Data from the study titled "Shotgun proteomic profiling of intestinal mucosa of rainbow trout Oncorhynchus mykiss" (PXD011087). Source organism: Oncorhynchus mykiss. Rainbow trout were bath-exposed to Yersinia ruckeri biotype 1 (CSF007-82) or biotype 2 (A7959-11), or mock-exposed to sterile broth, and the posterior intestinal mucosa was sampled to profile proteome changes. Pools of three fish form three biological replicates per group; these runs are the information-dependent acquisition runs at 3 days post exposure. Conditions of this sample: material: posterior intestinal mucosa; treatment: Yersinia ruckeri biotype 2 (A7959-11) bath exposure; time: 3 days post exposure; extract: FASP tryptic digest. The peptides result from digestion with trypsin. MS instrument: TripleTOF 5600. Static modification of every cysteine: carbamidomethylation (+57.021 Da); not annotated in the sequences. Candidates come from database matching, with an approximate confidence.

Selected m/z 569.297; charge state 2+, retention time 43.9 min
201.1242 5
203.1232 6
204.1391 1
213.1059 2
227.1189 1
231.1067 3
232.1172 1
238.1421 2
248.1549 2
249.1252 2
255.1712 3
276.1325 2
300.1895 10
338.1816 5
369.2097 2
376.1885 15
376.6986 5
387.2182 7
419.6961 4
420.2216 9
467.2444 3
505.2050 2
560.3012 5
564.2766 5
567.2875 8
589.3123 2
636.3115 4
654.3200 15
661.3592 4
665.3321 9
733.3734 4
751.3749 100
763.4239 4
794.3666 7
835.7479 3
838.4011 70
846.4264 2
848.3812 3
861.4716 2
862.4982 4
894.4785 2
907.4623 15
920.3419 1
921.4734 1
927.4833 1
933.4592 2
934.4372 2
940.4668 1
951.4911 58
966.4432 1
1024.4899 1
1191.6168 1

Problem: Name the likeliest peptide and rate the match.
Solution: SVLSPSFTSGR
Probability correct: 0.99

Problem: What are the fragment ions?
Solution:
* 420.2216 = y_4
* 567.2875 = y_5 +F
* 654.3200 = y_6 +S
* 751.3749 = y_7 +P
* 376.1885 = y_7++
* 838.4011 = y_8 +S
* 951.4911 = y_9 +L
* 300.1895 = b_3 +SVL
* 387.2182 = b_4 +S
* 636.3115 = y_6-H2O
* 733.3734 = y_7-H2O
* 467.2444 = y_9-H2O++
* 369.2097 = b_4-H2O
* 560.3012 = parent-H2O++
* 201.1242 = int LS
* 249.1252 = int FT